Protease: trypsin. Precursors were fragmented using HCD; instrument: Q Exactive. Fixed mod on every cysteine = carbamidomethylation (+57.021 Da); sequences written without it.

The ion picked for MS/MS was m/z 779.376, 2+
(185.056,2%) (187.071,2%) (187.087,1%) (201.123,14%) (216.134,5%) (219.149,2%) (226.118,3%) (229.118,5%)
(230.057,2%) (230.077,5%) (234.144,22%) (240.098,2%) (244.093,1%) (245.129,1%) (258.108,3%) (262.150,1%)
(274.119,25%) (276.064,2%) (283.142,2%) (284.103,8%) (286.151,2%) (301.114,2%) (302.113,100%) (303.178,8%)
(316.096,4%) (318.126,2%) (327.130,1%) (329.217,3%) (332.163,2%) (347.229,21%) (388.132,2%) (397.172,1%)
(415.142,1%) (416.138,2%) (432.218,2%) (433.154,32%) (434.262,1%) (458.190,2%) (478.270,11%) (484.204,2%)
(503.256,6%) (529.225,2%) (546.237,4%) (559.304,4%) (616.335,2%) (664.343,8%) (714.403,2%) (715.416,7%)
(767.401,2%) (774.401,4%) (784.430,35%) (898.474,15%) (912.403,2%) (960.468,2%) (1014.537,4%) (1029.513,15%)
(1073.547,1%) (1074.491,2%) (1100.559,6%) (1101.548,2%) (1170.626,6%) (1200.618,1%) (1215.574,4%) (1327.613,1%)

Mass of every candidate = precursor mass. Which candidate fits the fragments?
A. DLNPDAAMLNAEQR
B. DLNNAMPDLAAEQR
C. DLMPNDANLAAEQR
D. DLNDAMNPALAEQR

(D)
Series b and y, matched ions: 5 for A, 6 for B, 5 for C and 12 for D.

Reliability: 90%
Peak identities: {"201.123": "a2", "229.118": "b2", "283.142": "internal NPA", "286.151": "y2-NH3", "301.114": "internal NDA", "303.178": "y2", "432.218": "y3", "458.190": "b4", "503.256": "y4", "529.225": "b5", "616.335": "y5", "767.401": "y7-NH3", "784.430": "y7", "898.474": "y8", "1029.513": "y9", "1100.559": "y10", "1215.574": "y11"}